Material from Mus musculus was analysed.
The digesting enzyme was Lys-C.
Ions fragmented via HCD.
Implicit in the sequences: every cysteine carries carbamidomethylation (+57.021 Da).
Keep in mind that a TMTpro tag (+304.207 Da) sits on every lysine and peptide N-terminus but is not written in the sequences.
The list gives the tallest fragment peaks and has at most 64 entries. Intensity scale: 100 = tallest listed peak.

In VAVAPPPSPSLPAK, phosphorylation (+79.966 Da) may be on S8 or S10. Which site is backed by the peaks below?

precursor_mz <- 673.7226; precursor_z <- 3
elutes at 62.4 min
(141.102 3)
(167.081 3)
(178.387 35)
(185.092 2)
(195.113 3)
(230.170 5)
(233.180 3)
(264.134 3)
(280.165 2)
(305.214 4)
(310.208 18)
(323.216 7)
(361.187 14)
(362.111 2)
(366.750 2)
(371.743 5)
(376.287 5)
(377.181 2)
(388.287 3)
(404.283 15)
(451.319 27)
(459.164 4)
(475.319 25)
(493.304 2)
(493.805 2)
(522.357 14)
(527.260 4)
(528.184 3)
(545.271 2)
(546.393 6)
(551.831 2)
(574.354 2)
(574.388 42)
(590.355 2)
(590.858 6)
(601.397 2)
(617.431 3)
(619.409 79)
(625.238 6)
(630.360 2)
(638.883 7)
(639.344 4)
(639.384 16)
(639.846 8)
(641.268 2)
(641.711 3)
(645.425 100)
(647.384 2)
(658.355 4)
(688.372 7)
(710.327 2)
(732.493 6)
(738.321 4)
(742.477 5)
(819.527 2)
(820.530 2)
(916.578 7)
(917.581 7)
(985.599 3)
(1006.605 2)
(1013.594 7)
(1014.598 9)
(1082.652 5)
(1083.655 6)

The modification is on S8: VAVAPPPS(+79.97)PSLPAK. Compatible with y_5 at 819.527 and y_6 at 916.578: S8. Not compatible: S10.

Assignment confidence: almost certain, 99%
Assignments:
| m/z | ion |
|---|---|
| 451.32 | y_1 +K |
| 522.36 | y_2 +A |
| 619.41 | y_3 +P |
| 310.21 | y_3++ |
| 732.49 | y_4 +L |
| 366.75 | y_4++ |
| 819.53 | y_5 +S |
| 916.58 | y_6 +P |
| 639.34 | y_9++ +PPS(+79.97) |
| 404.28 | b_1 +V |
| 475.32 | b_2 +A |
| 574.39 | b_3 +V |
| 645.43 | b_4 +A |
| 742.48 | b_5 +P |
| 601.40 | y_3-H2O |
| 985.60 | y_7-H3PO4 |
| 493.30 | y_7-H3PO4++ |
| 1082.65 | y_8-H3PO4 |
| 590.36 | y_9-H3PO4++ |
| 638.88 | y_10-H3PO4++ |
| 376.29 | a_1 |
| 546.39 | a_3 |
| 617.43 | a_4 |
| 167.08 | int PS-H2O |
| 185.09 | int PS |
| 195.11 | int PP |
| 362.11 | int PPS(+79.97) |
| 459.16 | int PPPS(+79.97) |
| 305.21 | cleaved tag |
| 493.81 | y_7-H3PO4++ iso1 |
| 917.58 | y_6 iso1 |